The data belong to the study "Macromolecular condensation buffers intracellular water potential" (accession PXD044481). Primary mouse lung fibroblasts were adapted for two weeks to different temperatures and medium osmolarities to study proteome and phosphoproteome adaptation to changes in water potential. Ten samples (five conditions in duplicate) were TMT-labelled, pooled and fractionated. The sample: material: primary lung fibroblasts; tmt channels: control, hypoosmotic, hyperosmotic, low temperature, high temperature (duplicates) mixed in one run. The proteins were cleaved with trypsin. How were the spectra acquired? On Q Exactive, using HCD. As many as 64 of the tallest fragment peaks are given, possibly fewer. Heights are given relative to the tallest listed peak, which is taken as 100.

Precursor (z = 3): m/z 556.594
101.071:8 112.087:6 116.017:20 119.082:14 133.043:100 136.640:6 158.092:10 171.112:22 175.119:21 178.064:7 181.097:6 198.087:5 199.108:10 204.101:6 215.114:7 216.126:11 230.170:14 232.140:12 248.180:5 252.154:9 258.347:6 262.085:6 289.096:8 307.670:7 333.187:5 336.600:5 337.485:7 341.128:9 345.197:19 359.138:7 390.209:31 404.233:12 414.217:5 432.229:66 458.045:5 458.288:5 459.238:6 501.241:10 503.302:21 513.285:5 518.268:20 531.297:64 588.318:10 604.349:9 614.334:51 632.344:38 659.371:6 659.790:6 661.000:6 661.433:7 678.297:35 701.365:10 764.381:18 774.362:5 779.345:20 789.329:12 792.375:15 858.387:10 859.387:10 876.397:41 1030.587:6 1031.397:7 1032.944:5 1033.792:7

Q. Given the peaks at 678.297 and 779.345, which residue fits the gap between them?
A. The residue mass of threonine (T) is 101.048, which matches the gap of 101.048.

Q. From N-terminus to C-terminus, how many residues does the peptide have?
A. Number of residues: 13.

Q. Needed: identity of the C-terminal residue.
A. R (arginine).

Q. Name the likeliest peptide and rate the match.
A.
#1 [+229.1629]-DSVTC[+57.0215]PTC[+57.0215]QGTGR [high]

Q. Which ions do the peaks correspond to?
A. 101.07 (imm. Q), 112.09 (imm. R-17), 133.04 (imm. C(cam)), 158.09 (y1-17), 171.11 (internal-PT-28), 175.12 (y1), 181.10 (internal-PT-18), 199.11 (internal-PT), 215.11 (y2-17), 230.17 (intact tag), 232.14 (y2), 262.09 (internal-TC[+57.0215]), 289.10 (internal-C[+57.0215]Q), 333.19 (y3), 341.13 (internal-TC[+57.0215]P-18), 345.20 (b1), 359.14 (internal-TC[+57.0215]P), 390.21 (y4), 404.23 (a2), 414.22 (b2-18), 432.23 (b2), 501.24 (y5-17), 503.30 (a3), 513.29 (b3-18), 518.27 (y5), 531.30 (b3), 604.35 (a4), 614.33 (b4-18), 632.34 (b4), 678.30 (y6), 764.38 (a5), 774.36 (b5-18), 779.35 (y7), 792.38 (b5), 858.39 (y8-18), 859.39 (y8-18 M+1), 876.40 (y8)